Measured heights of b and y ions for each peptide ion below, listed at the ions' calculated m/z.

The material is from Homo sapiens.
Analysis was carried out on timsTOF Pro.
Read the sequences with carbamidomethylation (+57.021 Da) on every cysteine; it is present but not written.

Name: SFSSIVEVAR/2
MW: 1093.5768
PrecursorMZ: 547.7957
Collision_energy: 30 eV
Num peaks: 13
235.108 7 b(2)
246.156 6 y(2)
322.140 6 b(3)
345.224 5 y(3)
409.172 5 b(4)
474.267 22 y(4)
522.256 9 b(5)
573.336 100 y(5)
621.324 2 b(6)
686.420 26 y(6)
773.452 21 y(7)
860.484 57 y(8)
1007.552 2 y(9)

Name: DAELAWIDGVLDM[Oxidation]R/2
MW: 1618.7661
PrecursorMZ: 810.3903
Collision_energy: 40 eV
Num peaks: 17
316.114 77 b(3)
322.154 52 y(2)
429.198 56 b(4)
437.181 47 y(3)
500.235 52 b(5)
550.265 44 y(4)
649.334 35 y(5)
686.314 75 b(6)
706.355 71 y(6)
799.398 50 b(7)
821.382 98 y(7)
934.466 100 y(8)
971.447 26 b(9)
1070.515 8 b(10)
1120.546 54 y(9)
1191.583 34 y(10)
1298.626 8 b(12)

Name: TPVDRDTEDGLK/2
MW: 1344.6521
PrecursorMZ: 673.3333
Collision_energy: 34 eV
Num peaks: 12
317.218 97 y(3)
413.203 66 b(4)
432.245 67 y(4)
662.336 100 y(6)
684.331 51 b(6)
785.379 14 b(7)
914.421 39 b(8)
933.464 70 y(8)
1029.448 29 b(9)
1048.491 59 y(9)
1086.470 68 b(10)
1199.554 13 b(11)